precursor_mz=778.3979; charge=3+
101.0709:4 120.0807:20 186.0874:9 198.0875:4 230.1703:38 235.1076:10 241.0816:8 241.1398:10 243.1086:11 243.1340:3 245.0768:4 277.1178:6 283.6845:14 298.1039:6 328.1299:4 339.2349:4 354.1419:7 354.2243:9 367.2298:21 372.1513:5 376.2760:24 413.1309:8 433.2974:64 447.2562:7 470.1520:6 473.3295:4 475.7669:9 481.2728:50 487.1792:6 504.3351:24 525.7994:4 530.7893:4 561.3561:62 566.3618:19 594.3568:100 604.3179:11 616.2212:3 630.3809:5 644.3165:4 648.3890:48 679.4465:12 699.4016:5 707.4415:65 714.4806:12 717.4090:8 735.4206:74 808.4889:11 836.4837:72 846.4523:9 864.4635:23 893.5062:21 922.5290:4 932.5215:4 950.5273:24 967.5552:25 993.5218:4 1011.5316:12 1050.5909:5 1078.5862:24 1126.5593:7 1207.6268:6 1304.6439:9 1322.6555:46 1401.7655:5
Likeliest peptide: (tmt)-HNLLEGGQEDFESSGAGK(tmt)
Chance of being right: 99%
Modified residues: a TMT 6/10/11-plex tag on the N-terminus and a TMT 6/10/11-plex tag on K18
Chemical formula: C94[13C]8H159N25[15N]2O35
Monoisotopic mass: 2332.1701 Da
Precursor error: +0.8 ppm
Matched intensity: 88%
Bonds covered: 17 of 17
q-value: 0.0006
Neutral mass: 2332.172 Da
Residues the ladder does not order: none
Matched peaks:
| m/z | ion |
|---|---|
| 101.07 | Imm-Q |
| 120.08 | Imm-F |
| 186.09 | int GQ |
| 230.17 | cleaved tag |
| 241.14 | b2++ |
| 243.11 | int GGQ |
| 243.13 | int LE |
| 245.08 | int ED |
| 277.12 | int FE |
| 339.23 | a1 |
| 354.22 | b4++ |
| 367.23 | b1 |
| 372.15 | int EGGQ |
| 376.28 | y1 |
| 433.30 | y2 |
| 447.26 | b6++ |
| 475.77 | b7++ |
| 481.27 | b2 |
| 504.34 | y3 |
| 530.79 | b8-H2O++ |
| 561.36 | y4 |
| 566.36 | a3 |
| 594.36 | b3 |
| 604.32 | b9++ |
| 630.38 | y5-H2O |
| 648.39 | y5 |
| 679.45 | a4 |
| 707.44 | b4 |
| 717.41 | y6-H2O |
| 735.42 | y6 |
| 808.49 | a5 |
| 836.48 | b5 |
| 846.45 | y7-H2O |
| 864.46 | y7 |
| 893.51 | b6 |
| 922.53 | a7 |
| 932.52 | b7-H2O |
| 950.53 | b7 |
| 993.52 | y8-H2O |
| 1011.53 | y8 |
| 1050.59 | a8 |
| 1078.59 | b8 |
| 1126.56 | y9 |
| 1207.63 | b9 |
| 1304.64 | b10-H2O |
| 1322.66 | b10 |

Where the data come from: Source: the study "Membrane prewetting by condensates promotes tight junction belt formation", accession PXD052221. The sample under study is from Canis lupus familiaris. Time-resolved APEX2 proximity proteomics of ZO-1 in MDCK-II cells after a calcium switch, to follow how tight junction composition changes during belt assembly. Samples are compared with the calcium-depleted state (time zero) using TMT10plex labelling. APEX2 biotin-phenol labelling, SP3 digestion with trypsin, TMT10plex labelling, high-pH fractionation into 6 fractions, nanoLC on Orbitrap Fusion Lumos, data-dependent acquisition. Recorded for this sample: strain: MDCK-II. Protein cleavage by trypsin. Recorded on Orbitrap Fusion Lumos.